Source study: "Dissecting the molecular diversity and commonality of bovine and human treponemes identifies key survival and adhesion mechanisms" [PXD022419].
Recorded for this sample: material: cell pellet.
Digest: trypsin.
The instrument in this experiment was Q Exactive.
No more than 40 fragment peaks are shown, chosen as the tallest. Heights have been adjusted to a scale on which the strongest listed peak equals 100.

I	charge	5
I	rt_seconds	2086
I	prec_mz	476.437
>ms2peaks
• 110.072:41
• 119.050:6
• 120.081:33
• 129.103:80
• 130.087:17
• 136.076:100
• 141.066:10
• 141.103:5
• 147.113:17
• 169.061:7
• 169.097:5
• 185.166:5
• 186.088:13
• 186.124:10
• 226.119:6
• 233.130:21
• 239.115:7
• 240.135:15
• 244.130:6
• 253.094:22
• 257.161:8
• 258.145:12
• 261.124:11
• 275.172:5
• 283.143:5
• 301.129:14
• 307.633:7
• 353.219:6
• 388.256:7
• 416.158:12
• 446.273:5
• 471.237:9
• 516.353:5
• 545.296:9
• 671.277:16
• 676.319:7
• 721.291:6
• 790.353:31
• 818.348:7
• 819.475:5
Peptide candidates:
1. ANVIYHDPYIKEC[Carbamidomethyl]VDDNGKK	low
Measured neutral mass: 2377.149 Da
Marked peaks: immonium H = 110.072, y1-H2O = 129.103, y1-NH3 = 130.087, immonium Y = 136.076, y1 = 147.113, b2-NH3 = 169.061, b2 = 186.088, a3 = 257.161, YHD internal = 416.158, y4 = 446.273, y6 = 676.319